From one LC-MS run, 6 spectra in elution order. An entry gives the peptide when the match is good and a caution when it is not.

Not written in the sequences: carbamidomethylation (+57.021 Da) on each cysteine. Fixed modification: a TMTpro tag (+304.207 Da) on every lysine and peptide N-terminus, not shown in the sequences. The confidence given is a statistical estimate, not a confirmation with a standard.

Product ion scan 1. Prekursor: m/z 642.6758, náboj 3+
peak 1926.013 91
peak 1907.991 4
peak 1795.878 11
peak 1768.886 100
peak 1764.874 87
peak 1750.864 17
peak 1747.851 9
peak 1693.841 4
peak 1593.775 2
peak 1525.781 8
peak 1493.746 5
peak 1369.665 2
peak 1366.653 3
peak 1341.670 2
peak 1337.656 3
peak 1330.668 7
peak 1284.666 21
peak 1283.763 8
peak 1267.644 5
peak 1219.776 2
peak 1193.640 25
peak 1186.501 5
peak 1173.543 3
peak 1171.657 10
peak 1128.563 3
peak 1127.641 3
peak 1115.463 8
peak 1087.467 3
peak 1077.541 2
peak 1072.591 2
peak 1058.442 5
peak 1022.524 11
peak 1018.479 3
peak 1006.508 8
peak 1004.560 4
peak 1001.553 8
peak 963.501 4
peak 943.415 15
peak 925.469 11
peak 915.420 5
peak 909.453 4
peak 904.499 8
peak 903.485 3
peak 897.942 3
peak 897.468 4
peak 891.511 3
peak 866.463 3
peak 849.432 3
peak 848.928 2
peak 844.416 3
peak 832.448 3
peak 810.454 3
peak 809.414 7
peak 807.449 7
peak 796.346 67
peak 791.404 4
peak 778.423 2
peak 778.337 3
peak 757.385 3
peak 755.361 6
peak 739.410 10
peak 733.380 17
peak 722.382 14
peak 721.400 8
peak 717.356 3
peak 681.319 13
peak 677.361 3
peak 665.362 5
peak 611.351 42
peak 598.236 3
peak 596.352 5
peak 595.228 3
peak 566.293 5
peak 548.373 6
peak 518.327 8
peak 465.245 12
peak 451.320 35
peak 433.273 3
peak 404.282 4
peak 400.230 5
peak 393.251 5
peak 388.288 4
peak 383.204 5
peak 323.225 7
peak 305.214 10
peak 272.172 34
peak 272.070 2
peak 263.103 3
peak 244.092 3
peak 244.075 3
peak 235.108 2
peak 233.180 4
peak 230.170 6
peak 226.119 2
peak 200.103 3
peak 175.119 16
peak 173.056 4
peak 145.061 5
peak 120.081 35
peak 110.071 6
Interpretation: QGQDVAPPPNPVPQR plus a sodium ion in place of a proton (+21.982 Da), site not determined - uncertain, 40%
Neutral mass: 1925.006 Da
Assigned peaks: 175.119 (y1), 305.214 (cleaved tag), 383.204 (y3-NH3), 400.230 (y3), 433.273 (b1), 596.352 (y5), 755.361 (b4), 807.449 (y7), 897.468 (a6), 904.499 (y8), 925.469 (b6), 1001.553 (y9), 1022.524 (b7), 1072.591 (y10), 1171.657 (y11), 1330.668 (b10), 1493.746 (y14), 1926.013 (p)

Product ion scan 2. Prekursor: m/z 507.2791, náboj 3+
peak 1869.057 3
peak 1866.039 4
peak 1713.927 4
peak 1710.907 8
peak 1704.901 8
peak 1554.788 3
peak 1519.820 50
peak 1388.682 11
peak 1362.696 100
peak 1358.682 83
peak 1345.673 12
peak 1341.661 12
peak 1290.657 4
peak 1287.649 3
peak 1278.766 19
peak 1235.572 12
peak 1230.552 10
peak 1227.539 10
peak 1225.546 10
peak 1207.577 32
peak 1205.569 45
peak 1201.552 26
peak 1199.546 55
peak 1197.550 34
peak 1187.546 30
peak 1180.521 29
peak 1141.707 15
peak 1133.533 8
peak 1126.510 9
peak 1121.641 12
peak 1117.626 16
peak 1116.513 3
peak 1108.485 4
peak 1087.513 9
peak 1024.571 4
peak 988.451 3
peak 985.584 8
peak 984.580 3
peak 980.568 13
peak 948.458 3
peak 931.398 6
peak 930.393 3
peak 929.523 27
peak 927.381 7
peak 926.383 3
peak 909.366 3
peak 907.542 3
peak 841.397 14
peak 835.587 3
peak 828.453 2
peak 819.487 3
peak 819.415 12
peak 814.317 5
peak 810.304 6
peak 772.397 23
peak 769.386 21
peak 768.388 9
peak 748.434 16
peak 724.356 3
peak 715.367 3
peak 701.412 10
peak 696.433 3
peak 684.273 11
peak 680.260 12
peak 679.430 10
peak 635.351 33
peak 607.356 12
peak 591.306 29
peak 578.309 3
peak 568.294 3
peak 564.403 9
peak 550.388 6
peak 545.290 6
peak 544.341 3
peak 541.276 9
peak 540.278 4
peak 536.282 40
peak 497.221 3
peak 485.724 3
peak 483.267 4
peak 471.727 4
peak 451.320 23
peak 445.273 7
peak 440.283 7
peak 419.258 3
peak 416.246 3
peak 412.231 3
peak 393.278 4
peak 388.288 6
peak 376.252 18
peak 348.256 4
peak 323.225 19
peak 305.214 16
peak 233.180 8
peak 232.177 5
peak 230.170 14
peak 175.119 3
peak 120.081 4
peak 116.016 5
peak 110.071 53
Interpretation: NGDLDEVK + a sodium ion in place of a proton (+21.982 Da) (site open) - uncertain, 40%
Neutral mass: 1518.815 Da
Assigned peaks: 305.214 (cleaved tag), 419.258 (b1), 451.320 (y1), 550.388 (y2), 591.306 (b3), 679.430 (y3), 841.397 (b5), 929.523 (y5), 1519.820 (p)

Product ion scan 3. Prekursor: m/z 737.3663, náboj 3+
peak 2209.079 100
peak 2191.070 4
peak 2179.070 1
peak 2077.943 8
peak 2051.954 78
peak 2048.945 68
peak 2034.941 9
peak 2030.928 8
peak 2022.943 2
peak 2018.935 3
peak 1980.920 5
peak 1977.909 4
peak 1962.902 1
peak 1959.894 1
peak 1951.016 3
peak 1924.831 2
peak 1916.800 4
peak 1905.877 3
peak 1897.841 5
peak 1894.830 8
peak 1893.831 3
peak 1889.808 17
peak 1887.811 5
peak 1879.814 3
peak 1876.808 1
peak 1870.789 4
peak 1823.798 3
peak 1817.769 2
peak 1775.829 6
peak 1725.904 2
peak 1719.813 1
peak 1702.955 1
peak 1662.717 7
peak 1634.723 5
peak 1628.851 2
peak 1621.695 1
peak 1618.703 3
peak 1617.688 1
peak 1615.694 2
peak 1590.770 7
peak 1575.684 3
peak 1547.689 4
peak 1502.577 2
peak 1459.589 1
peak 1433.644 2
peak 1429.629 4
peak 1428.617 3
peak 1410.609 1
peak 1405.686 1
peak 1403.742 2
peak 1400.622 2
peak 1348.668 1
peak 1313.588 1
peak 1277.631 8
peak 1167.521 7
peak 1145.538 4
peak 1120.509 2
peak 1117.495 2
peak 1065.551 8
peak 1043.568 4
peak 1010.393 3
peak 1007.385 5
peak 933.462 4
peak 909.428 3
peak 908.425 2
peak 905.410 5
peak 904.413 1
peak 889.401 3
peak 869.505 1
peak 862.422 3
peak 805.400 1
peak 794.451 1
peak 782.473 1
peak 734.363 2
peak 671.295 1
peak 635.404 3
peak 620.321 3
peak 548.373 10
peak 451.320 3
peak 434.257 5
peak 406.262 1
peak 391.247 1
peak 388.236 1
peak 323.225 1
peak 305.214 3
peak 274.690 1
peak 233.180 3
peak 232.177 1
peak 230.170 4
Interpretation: EGEGGAGAPDSSSFSPK and a sodium ion in place of a proton (+21.982 Da), position not fixed by the fragments - probable, 90%
Neutral mass: 2209.077 Da
Assigned peaks: 274.690 (y2++), 305.214 (cleaved tag), 406.262 (a1), 434.257 (b1), 451.320 (y1), 548.373 (y2), 620.321 (b3), 635.404 (y3), 734.363 (b5), 782.473 (y4), 805.400 (b6), 862.422 (b7), 869.505 (y5), 933.462 (b8), 1043.568 (y7), 1167.521 (b10), 1277.631 (y9), 1348.668 (y10), 1400.622 (a13), 1405.686 (y11), 1410.609 (b13-H2O), 1428.617 (b13), 1429.629 (b13 M+1), 1547.689 (a14), 1575.684 (b14), 1590.770 (y14), 1634.723 (a15), 1662.717 (b15), 1719.813 (y15)

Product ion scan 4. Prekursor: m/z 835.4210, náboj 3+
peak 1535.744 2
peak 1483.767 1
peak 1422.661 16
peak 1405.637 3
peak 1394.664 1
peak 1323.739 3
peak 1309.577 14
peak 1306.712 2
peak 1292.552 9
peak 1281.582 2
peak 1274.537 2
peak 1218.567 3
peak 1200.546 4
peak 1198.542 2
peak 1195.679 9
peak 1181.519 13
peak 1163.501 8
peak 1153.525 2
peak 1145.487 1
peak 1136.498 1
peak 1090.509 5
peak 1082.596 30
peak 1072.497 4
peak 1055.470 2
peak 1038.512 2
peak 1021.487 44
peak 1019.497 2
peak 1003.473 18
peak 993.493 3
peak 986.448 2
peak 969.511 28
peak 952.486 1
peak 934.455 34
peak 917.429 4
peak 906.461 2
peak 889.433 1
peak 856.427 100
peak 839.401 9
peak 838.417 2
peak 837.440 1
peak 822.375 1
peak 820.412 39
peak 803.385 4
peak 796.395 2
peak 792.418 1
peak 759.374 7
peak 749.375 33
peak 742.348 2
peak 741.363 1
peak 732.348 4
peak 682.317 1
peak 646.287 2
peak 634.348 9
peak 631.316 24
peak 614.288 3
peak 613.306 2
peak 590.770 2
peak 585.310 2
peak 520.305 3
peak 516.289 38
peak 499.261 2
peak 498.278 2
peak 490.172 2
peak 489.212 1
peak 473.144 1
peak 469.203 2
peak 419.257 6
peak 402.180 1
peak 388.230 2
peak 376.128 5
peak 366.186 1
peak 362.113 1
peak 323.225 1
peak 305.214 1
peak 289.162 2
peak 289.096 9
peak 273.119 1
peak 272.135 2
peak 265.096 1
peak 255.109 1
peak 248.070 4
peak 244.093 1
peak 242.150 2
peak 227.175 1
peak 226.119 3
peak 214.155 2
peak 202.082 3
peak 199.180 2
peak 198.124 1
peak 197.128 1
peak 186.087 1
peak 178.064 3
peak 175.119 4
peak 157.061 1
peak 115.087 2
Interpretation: NTNDANSCQIIIPQN(+0.98)QVNR - secure, 99%
Calculated mass: 2503.2410 Da; Precursor error: +0.1 ppm; Neutral mass: 2503.241 Da
Assigned peaks: 175.119 (y1), 186.087 (int. AN), 198.124 (int. PQ-CO), 199.180 (int. II-CO), 202.082 (int. NS), 214.155 (int. QI-CO), 226.119 (int. PQ), 227.175 (int. II), 242.150 (int. QI), 244.093 (int. QN(+0.98)), 248.070 (int. SC), 255.109 (int. ANS-H2O), 272.135 (y2-NH3), 273.119 (int. ANS), 289.096 (int. CQ), 289.162 (y2), 305.214 (cleaved tag), 362.113 (int. NSC), 376.128 (int. SCQ), 388.230 (y3), 402.180 (int. CQI), 419.257 (b1), 469.203 (int. PQN(+0.98)Q), 489.212 (int. SCQI), 490.172 (int. NSCQ), 498.278 (y4-H2O), 499.261 (y4-NH3), 516.289 (y4), 520.305 (b2), 614.288 (y5-NH3), 631.316 (y5), 634.348 (b3), 682.317 (int. PQN(+0.98)QVN), 732.348 (b4-NH3), 742.348 (y6-NH3), 749.375 (b4), 759.374 (y6), 792.418 (a5), 803.385 (b5-NH3), 820.412 (b5), 839.401 (y7-NH3), 856.427 (y7), 906.461 (a6), 917.429 (b6-NH3), 934.455 (b6), 952.486 (y8-NH3), 969.511 (y8), 993.493 (a7), 1003.473 (b7-H2O), 1021.487 (b7), 1082.596 (y9), 1153.525 (a8), 1163.501 (b8-H2O), 1181.519 (b8), 1195.679 (y10), 1281.582 (a9), 1292.552 (b9-NH3), 1306.712 (y11-NH3), 1309.577 (b9), 1323.739 (y11), 1394.664 (a10), 1405.637 (b10-NH3), 1422.661 (b10), 1483.767 (y12), 1535.744 (b11)

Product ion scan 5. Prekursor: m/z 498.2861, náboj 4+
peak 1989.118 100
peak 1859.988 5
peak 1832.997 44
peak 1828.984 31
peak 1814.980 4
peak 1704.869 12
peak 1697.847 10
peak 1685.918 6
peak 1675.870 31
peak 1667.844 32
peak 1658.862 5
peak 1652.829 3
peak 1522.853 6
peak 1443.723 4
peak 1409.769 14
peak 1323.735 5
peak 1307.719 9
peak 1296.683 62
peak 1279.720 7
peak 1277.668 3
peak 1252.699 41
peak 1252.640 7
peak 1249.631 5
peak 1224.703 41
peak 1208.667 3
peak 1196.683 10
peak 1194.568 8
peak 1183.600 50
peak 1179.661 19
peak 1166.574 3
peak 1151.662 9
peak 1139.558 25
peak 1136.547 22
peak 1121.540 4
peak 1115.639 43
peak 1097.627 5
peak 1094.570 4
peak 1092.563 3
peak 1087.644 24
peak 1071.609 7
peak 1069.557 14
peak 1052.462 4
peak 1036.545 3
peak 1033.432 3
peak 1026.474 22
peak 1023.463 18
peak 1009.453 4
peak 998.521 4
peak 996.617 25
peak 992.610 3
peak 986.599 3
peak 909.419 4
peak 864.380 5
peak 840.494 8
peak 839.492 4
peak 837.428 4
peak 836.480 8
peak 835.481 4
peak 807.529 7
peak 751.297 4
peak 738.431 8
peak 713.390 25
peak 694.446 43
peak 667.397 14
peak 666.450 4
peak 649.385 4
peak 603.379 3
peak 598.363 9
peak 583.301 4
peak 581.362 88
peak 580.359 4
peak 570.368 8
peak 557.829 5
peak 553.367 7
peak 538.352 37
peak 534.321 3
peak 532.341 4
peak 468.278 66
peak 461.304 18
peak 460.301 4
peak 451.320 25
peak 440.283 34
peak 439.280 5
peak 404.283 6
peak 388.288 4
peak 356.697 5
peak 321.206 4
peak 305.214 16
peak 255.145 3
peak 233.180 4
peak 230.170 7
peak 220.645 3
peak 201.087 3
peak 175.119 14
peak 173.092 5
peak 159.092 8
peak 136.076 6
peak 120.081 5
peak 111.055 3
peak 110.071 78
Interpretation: no peptide assigned
Neutral mass: 1989.115 Da

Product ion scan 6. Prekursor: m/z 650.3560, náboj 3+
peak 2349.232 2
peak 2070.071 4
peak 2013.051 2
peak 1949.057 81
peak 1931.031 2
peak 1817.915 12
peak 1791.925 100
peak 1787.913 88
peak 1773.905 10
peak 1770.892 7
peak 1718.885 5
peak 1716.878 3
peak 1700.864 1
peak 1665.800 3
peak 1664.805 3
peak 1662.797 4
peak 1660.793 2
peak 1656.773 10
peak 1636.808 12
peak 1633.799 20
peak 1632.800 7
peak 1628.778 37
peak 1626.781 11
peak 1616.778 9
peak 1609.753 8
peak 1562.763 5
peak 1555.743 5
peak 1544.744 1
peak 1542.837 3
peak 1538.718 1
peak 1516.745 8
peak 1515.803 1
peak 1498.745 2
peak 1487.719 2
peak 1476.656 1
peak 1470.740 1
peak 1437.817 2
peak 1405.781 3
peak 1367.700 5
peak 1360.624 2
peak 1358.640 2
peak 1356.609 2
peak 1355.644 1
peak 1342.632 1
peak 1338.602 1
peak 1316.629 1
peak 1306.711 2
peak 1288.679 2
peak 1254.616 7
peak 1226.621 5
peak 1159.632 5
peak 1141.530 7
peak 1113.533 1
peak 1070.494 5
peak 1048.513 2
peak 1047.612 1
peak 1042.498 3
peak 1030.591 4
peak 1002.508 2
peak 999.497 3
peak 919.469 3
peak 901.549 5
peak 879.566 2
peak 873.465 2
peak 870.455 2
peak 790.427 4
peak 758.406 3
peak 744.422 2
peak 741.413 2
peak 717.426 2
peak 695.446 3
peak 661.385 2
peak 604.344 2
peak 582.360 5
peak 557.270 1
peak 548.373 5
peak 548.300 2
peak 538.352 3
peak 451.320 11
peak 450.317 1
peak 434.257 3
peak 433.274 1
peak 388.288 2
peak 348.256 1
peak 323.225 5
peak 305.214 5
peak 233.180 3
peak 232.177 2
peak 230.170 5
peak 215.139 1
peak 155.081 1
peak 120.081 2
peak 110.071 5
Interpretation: ENLEEEAIIMK and a sodium ion in place of a proton (+21.982 Da), position not fixed by the fragments - uncertain, 40%
Neutral mass: 1948.046 Da
Assigned peaks: 305.214 (cleaved tag), 434.257 (b1), 451.320 (y1), 548.300 (b2), 582.360 (y2), 661.385 (b3), 695.446 (y3), 758.406 (y10++), 790.427 (b4), 879.566 (y5), 919.469 (b5), 1030.591 (y6), 1042.498 (a6), 1070.494 (b6), 1113.533 (a7), 1141.530 (b7), 1159.632 (y7), 1226.621 (a8), 1254.616 (b8), 1288.679 (y8), 1367.700 (b9), 1470.740 (a10), 1498.745 (b10), 1515.803 (y10), 1949.057 (p)

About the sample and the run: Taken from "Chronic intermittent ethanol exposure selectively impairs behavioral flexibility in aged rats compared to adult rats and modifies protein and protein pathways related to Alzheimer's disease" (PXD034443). Sampled organism(s): Rattus norvegicus. Conditions of this sample: material: hippocampus; time: aged (70 weeks old at start); tmt mix: ethanol gavage and water gavage rats; fraction: 15. The proteins were cleaved with trypsin. The spectra were recorded on Q Exactive HF.